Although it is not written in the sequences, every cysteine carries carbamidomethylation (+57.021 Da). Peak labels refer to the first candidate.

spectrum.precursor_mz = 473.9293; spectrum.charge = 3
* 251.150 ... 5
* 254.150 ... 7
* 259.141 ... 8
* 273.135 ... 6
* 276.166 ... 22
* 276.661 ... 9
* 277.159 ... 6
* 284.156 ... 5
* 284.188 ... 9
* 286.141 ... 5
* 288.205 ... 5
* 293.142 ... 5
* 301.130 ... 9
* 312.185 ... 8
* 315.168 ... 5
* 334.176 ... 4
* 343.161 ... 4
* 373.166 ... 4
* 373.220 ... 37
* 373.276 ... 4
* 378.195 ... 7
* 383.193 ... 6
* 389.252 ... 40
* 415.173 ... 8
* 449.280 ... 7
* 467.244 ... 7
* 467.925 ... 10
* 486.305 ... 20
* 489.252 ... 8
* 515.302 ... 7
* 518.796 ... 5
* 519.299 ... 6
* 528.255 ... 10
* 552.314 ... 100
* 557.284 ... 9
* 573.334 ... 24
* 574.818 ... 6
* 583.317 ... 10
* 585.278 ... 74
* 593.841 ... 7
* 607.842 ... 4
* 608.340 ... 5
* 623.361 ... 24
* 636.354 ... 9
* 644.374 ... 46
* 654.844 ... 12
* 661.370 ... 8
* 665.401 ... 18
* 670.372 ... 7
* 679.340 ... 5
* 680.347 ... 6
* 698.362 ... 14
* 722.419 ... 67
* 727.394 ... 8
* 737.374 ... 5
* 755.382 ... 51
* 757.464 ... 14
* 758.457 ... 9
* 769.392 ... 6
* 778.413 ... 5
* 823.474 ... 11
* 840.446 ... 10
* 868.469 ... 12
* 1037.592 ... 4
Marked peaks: 552.314 = y4 | 585.278 = b6 | 722.419 = y6 | 755.382 = b8 | 389.252 = y3 | 276.166 = y2 | 665.401 = y5 | 698.362 = b7 | 868.469 = b9 | 528.255 = b5 | 467.925 = parent-H2O^3 | 301.130 = b2 | 276.661 = y4^2 | 557.284 = a6 | 415.173 = b4 | 727.394 = a8 | 259.141 = y2-NH3 | 670.372 = a7 | 378.195 = b8^2 | 680.347 = b7-H2O | 273.135 = a2 | 737.374 = b8-H2O | 293.142 = b6^2 | 334.176 = internal-GLY
Rank 1: HYGGLGLGLYITR - 99%
Modifications: none; Calculated monoisotopic mass: 1418.7670 Da; Bond coverage: 9 of 12; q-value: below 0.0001; Precursor neutral mass: 1418.766 Da

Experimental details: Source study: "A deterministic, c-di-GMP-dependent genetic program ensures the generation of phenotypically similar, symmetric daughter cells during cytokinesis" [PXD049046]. The sample was taken from Myxococcus xanthus. The digesting enzyme was trypsin. Run on Orbitrap Exploris 480, fragmented with HCD.